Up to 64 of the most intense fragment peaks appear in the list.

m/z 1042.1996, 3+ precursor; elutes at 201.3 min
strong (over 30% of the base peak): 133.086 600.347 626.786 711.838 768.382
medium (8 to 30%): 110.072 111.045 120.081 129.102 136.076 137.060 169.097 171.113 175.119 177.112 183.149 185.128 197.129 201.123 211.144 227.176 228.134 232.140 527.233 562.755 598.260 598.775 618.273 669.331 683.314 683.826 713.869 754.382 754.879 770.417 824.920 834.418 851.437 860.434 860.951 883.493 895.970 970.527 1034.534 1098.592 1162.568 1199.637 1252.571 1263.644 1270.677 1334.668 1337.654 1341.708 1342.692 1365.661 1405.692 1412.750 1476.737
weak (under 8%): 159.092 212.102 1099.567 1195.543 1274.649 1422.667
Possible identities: {"DSQGHGRDLSAAGIGLLAAATQSLSM(+15.99)PASLGR": 0.99}
Theoretical neutral mass: 3123.5731 Da
Error: +1.2 ppm
Cleavages seen: 17 of 31
Protein: Matrin-3 (MATR3, P43243)
Residues: 13-44
Protein's organism: Homo sapiens
Assignments: 175.119 = y1 | 232.140 = y2 | 600.347 = y6 | 834.418 = y8 | 1034.534 = y10 | 1162.568 = y11 | 1263.644 = y12 | 1334.668 = y13 | 1405.692 = y14 | 1476.737 = y15 | 527.233 = b10 2+ | 562.755 = b11 2+ | 1195.543 = b12 | 1252.571 = b13 | 626.786 = b13 2+ | 1365.661 = b14 | 1422.667 = b15 | 711.838 = b15 2+ | 768.382 = b16 2+ | 824.920 = b17 2+ | 860.434 = b18 2+ | 895.970 = b19 2+ | 770.417 = y8-CH4SO | 883.493 = y9-CH4SO | 970.527 = y10-CH4SO | 1098.592 = y11-CH4SO | 1199.637 = y12-CH4SO | 1270.677 = y13-CH4SO | 1341.708 = y14-CH4SO | 1412.750 = y15-CH4SO | 618.273 = b13-NH3 2+ | 851.437 = b18-H2O 2+ | 1337.654 = a14 | 169.097 = PA internal | 171.113 = GI internal | 185.128 = LA internal | 201.123 = LS internal | 227.176 = LL internal | 228.134 = GIG internal | 110.072 = H immonium

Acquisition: In terms of species, the sample is from Homo sapiens. Recorded for this sample: material: breast tumour tissue (FFPE) spiked with super-SILAC mix. Enzyme: trypsin. Fragmentation | HCD.